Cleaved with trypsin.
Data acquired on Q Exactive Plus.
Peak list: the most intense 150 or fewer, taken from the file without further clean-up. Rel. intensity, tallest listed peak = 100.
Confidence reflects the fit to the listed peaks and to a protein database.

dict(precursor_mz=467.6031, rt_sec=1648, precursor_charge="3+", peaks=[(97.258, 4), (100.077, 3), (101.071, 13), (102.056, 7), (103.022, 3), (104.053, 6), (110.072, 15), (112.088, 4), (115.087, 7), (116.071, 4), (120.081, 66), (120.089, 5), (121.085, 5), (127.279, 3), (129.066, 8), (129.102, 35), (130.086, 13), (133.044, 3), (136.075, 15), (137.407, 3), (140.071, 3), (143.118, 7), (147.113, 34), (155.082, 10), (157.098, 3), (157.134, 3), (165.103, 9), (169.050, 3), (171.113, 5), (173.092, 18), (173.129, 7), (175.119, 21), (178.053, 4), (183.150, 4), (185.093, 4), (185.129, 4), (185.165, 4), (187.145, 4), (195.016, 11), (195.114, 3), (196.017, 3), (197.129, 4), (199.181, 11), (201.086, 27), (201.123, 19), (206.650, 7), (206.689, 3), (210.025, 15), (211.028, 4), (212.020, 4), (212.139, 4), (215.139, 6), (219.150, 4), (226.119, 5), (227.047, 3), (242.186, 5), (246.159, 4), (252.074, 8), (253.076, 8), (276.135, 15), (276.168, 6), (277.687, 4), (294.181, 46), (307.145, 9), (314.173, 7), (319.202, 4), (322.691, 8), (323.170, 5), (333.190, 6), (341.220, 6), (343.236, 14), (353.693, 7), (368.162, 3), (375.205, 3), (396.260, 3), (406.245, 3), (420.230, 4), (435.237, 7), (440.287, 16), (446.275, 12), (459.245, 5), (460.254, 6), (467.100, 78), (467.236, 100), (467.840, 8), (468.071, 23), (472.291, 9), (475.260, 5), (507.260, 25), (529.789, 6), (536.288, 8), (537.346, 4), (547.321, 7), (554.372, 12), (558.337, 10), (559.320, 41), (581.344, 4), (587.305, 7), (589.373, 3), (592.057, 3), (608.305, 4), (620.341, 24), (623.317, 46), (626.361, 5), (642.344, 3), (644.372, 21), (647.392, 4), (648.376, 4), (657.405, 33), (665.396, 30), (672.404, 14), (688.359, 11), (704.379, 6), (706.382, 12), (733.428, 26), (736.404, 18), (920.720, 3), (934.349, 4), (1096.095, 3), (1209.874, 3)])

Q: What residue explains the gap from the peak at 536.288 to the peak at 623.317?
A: Here the gap is 87.029, a match for serine (S) with its residue mass of 87.032.

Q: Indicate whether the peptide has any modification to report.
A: Yes, report oxidation on M11.

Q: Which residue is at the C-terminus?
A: R = arginine.

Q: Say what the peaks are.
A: 623.317 y5, 559.320 y5-CH4SO, 665.396 b6, 175.119 y1, 736.404 y6, 440.287 b4, 672.404 y6-CH4SO, 343.236 b3, 101.071 immonium Q, 472.291 y4-CH4SO, 536.288 y4, 435.237 y3, 104.053 immonium M, 529.789 y9++, 242.186 b2, 112.088 immonium R-NH3, 647.392 b6-H2O, 537.346 b5, 648.376 b6-NH3

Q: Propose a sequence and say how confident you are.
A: KLTPPQISTLM(+15.99)R (near certain, 99%)

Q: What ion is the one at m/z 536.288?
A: Identity of m/z 536.288: y4 - the last 4 residues (TLMR), charge 1+.

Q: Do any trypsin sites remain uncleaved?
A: Missed after K1; count 1.

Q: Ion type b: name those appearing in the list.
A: b2, b3, b4, b5 and b6.